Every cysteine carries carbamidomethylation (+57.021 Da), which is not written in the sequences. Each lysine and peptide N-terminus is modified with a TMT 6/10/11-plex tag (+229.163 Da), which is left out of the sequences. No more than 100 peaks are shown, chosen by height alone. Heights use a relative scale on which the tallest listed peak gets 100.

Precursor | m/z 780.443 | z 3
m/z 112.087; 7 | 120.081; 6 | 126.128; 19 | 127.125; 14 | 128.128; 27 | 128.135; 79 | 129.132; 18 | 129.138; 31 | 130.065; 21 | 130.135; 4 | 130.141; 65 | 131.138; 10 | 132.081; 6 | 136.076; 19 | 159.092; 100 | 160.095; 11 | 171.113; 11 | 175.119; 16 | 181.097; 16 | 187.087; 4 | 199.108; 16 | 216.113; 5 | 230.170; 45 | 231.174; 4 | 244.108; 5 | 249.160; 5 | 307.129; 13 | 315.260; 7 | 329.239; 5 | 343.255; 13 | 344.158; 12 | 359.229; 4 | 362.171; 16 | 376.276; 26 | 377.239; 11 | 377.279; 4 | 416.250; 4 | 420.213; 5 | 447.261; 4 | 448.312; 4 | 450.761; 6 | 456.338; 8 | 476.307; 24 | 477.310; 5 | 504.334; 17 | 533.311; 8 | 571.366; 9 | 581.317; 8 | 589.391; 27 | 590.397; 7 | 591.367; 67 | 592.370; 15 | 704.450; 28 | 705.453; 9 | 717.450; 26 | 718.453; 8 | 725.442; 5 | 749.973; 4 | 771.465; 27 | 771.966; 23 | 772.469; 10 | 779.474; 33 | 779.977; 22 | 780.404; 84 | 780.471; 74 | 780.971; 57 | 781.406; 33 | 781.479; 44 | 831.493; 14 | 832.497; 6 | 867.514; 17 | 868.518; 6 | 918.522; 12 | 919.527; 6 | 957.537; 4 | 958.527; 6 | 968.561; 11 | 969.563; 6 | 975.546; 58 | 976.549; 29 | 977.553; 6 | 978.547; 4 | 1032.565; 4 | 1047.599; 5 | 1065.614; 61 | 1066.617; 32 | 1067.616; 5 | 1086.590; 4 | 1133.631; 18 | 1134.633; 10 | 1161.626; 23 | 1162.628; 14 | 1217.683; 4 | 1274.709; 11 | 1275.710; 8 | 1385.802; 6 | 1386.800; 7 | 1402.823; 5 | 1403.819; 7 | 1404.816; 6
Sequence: FVLQNSGWLPTYISQK
Confidence: 99%
Modified residues: only the fixed ones
Explained intensity: 66%
Bond coverage: 15 of 15
Protein match: Peptidase M14, carboxypeptidase A (SEC0015, Q8KPU3)
Protein positions: 458-473
Measured neutral mass: 2338.307 Da
Annotated peaks:
ion	m/z
y1+	376.276
y2+	504.334
y3+	591.367
y4+	704.450
y5+	867.514
y6+	968.561
y7+	1065.614
y7++	533.311
b1+	377.239
b2+	476.307
b3+	589.391
b4+	717.450
b5+	831.493
b6+	918.522
b7+	975.546
b8+	1161.626
b9+	1274.709
y7-H2O+	1047.599
b7-H2O+	957.537
b7-NH3+	958.527
a2+	448.312
a8+	1133.631
int. PT-CO	171.113
int. PT-H2O	181.097
int. PT	199.108
int. GW-CO	216.113
int. GW	244.108
int. PTY-H2O	344.158
int. PTY	362.171
immonium F	120.081
immonium Y	136.076
immonium W	159.092
whole tag	230.170
reporter ion	126.128
reporter ion	127.125
reporter ion	128.128
reporter ion	128.135
reporter ion	129.132
reporter ion	129.138
reporter ion	130.135
reporter ion	130.141
reporter ion	131.138
immonium W isotope	160.095
whole tag isotope	231.174
y1+ isotope	377.279
b2+ isotope	477.310
b3+ isotope	590.397
y3+ isotope	592.370
y4+ isotope	705.453
b4+ isotope	718.453
b5+ isotope	832.497
y5+ isotope	868.518
b6+ isotope	919.527
y6+ isotope	969.563
b7+ isotope	976.549
b7+ 2nd isotope	977.553
b7+ 3rd isotope	978.547
y7+ isotope	1066.617
y7+ 2nd isotope	1067.616
a8+ isotope	1134.633
b8+ isotope	1162.628
b9+ isotope	1275.710

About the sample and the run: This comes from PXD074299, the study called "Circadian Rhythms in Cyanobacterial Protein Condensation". The sample comes from Synechococcus elongatus PCC 7942 = FACHB-805. Recorded for this sample: strain: PCC 7942; time: dusk; extract: insoluble pellet fraction. The protease here was trypsin. Peptides were fragmented with HCD and the spectra were recorded on Orbitrap Fusion Lumos.